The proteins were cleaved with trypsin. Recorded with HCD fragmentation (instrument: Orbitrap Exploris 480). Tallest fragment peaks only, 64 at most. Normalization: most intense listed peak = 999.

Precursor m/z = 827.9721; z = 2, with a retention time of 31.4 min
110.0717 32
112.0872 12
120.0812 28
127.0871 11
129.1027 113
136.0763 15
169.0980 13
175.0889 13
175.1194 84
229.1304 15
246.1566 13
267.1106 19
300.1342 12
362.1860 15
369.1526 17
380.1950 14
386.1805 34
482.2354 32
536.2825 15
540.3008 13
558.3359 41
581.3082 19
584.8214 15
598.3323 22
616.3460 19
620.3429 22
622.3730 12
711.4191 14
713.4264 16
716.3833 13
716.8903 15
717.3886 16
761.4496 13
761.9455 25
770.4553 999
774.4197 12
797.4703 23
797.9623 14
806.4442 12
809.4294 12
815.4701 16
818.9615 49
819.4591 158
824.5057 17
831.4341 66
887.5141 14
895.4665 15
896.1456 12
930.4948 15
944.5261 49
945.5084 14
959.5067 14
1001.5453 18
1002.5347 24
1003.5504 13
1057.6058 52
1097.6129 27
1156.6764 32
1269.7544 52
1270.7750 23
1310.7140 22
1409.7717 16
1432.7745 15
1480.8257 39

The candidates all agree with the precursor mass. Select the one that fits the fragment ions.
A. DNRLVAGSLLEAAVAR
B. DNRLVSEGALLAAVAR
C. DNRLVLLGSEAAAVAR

Best fit: C
Matching b and y ions: 15 for A, 14 for B and 21 for C.

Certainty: confident
Ion assignments: immonium R-NH3 at 112.0872 | y1 at 175.1194 | y2-NH3 at 229.1304 | y2 at 246.1566 | b3-NH3 at 369.1526 | b3 at 386.1805 | b4-NH3 at 482.2354 | b10-H2O++ at 540.3008 | y6 at 558.3359 | b5-NH3 at 581.3082 | b11++ at 584.8214 | b5 at 598.3323 | b12++ at 620.3429 | b6 at 711.4191 | y14++ at 713.4264 | y15-H2O++ at 761.4496 | y15-NH3++ at 761.9455 | y15++ at 770.4553 | y8 at 774.4197 | p-H2O++ at 818.9615 | p-NH3++ at 819.4591 | b7 at 824.5057 | y9 at 831.4341 | y10 at 944.5261 | y11 at 1057.6058 | b10 at 1097.6129 | y12 at 1156.6764 | y13 at 1269.7544 | b13 at 1310.7140 | b14 at 1409.7717 | b15 at 1480.8257